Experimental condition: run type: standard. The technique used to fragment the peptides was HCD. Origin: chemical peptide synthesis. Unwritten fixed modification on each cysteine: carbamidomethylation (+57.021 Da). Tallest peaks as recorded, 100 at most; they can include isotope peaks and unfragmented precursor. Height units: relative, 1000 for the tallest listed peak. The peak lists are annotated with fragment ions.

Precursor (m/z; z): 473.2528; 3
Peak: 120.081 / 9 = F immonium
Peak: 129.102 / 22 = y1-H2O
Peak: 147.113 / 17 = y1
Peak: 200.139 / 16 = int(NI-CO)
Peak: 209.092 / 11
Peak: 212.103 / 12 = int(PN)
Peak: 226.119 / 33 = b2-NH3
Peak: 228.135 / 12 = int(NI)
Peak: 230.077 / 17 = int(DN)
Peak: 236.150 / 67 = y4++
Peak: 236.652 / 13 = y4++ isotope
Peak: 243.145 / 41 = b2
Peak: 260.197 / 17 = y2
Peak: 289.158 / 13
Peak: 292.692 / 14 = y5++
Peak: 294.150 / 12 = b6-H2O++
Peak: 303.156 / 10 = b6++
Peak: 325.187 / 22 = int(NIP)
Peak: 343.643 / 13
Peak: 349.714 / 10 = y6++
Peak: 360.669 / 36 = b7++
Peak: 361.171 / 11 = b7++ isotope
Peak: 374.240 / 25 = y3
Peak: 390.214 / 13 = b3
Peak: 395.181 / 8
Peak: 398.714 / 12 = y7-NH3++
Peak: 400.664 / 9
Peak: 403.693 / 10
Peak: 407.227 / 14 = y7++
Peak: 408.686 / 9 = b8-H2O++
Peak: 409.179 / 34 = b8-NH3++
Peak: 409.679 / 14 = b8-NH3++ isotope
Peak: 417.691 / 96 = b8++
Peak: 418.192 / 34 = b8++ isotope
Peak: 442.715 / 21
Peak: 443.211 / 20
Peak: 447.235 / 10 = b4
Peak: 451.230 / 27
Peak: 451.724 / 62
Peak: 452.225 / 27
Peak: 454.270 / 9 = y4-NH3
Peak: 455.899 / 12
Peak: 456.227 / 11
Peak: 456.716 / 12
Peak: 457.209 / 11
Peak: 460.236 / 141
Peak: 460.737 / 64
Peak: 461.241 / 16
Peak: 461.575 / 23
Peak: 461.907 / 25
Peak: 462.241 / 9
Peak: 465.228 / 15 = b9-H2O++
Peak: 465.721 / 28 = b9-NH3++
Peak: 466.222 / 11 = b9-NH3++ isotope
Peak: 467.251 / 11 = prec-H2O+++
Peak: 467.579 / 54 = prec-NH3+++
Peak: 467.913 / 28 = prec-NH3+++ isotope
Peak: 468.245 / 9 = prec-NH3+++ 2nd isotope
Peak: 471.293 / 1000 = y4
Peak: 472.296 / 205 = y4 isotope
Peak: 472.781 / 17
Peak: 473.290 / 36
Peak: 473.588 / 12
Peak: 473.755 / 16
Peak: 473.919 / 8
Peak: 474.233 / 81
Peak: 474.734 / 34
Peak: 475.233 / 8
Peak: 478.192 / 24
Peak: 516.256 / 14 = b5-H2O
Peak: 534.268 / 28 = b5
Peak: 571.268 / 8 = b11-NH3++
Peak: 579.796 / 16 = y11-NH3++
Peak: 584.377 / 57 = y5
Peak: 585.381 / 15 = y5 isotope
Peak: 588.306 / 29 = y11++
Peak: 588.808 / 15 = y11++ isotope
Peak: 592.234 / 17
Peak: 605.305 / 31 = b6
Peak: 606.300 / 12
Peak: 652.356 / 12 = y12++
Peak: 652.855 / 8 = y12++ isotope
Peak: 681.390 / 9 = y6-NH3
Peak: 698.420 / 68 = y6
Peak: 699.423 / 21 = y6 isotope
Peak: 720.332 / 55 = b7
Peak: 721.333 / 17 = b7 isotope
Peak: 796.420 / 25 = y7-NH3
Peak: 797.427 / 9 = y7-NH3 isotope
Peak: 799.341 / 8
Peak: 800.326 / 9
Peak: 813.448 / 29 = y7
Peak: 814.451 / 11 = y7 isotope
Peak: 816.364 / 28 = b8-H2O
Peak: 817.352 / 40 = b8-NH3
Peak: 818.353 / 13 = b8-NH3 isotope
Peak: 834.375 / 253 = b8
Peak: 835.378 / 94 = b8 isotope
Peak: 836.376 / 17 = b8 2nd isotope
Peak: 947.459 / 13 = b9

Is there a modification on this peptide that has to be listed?
Modifications to report: none.

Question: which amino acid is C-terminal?
K, lysine.

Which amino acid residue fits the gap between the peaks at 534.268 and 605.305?
The difference is 71.037, which corresponds to alanine (A), residue mass 71.037.

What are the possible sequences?
1. NKFGSADNIPNLK 99%